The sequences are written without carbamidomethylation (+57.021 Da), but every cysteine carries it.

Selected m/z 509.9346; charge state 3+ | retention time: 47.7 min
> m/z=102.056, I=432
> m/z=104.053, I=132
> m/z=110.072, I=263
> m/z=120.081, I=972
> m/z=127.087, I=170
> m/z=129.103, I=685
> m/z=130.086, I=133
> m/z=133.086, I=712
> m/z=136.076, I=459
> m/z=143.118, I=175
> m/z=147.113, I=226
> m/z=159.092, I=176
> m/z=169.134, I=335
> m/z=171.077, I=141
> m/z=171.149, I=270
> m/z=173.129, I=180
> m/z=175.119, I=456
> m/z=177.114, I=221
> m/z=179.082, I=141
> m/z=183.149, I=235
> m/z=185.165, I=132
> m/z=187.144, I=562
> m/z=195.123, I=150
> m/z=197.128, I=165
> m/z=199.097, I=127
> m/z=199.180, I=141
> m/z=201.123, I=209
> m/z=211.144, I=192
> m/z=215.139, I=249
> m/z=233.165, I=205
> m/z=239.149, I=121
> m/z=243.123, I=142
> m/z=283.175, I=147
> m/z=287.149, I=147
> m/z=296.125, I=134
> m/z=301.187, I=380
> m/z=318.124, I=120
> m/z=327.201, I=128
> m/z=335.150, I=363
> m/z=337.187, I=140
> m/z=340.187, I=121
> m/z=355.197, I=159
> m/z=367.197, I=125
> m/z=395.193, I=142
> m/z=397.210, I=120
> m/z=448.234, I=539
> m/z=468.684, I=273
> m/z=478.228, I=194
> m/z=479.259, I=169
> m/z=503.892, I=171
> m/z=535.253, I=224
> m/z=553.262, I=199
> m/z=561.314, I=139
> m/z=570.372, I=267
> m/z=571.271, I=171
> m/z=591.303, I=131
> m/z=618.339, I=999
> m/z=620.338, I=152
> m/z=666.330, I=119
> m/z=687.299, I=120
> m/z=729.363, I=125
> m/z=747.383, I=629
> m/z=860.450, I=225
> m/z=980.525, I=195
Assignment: ESPVSAPLEGLICR
Match probability: 99%
Molecular formula: C65H110N18O22S
Calculated mass: 1526.7763 Da
Explained intensity: 31%
Source protein: Nuclear receptor corepressor 1 (NCOR1, O75376)
Order not shown by the fragments: E1-A6, P7-L8
Annotation:
> m/z=102.056, I=432 = a1+
> m/z=104.053, I=132 = ?
> m/z=110.072, I=263 = ?
> m/z=120.081, I=972 = ?
> m/z=127.087, I=170 = ?
> m/z=129.103, I=685 = ?
> m/z=130.086, I=133 = ?
> m/z=133.086, I=712 = ?
> m/z=136.076, I=459 = ?
> m/z=143.118, I=175 = ?
> m/z=147.113, I=226 = ?
> m/z=159.092, I=176 = ?
> m/z=169.134, I=335 = ?
> m/z=171.077, I=141 = ?
> m/z=171.149, I=270 = ?
> m/z=173.129, I=180 = ?
> m/z=175.119, I=456 = y1+
> m/z=177.114, I=221 = ?
> m/z=179.082, I=141 = ?
> m/z=183.149, I=235 = ?
> m/z=185.165, I=132 = ?
> m/z=187.144, I=562 = ?
> m/z=195.123, I=150 = ?
> m/z=197.128, I=165 = ?
> m/z=199.097, I=127 = ?
> m/z=199.180, I=141 = ?
> m/z=201.123, I=209 = ?
> m/z=211.144, I=192 = ?
> m/z=215.139, I=249 = ?
> m/z=233.165, I=205 = ?
> m/z=239.149, I=121 = ?
> m/z=243.123, I=142 = ?
> m/z=283.175, I=147 = ?
> m/z=287.149, I=147 = ?
> m/z=296.125, I=134 = b3-H2O+
> m/z=301.187, I=380 = ?
> m/z=318.124, I=120 = y2-NH3+
> m/z=327.201, I=128 = ?
> m/z=335.150, I=363 = y2+
> m/z=337.187, I=140 = ?
> m/z=340.187, I=121 = PLE internal
> m/z=355.197, I=159 = PVSA internal
> m/z=367.197, I=125 = ?
> m/z=395.193, I=142 = b4-H2O+
> m/z=397.210, I=120 = PLEG internal
> m/z=448.234, I=539 = y3+
> m/z=468.684, I=273 = ?
> m/z=478.228, I=194 = ?
> m/z=479.259, I=169 = y8++
> m/z=503.892, I=171 = ?
> m/z=535.253, I=224 = ?
> m/z=553.262, I=199 = b6-H2O+
> m/z=561.314, I=139 = y4+
> m/z=570.372, I=267 = ?
> m/z=571.271, I=171 = b6+
> m/z=591.303, I=131 = ?
> m/z=618.339, I=999 = y5+
> m/z=620.338, I=152 = ?
> m/z=666.330, I=119 = ?
> m/z=687.299, I=120 = ?
> m/z=729.363, I=125 = y6-H2O+
> m/z=747.383, I=629 = y6+
> m/z=860.450, I=225 = ?
> m/z=980.525, I=195 = ?

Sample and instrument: The biological source of the sample is Homo sapiens. Conditions of this sample: strain: HEK293T; medium: DMEM with 10% fetal calf serum and 2 mM glutamine; method: Q Exactive, HCD, label-free. Enzyme used for proteolysis: trypsin. Fragmentation method: HCD.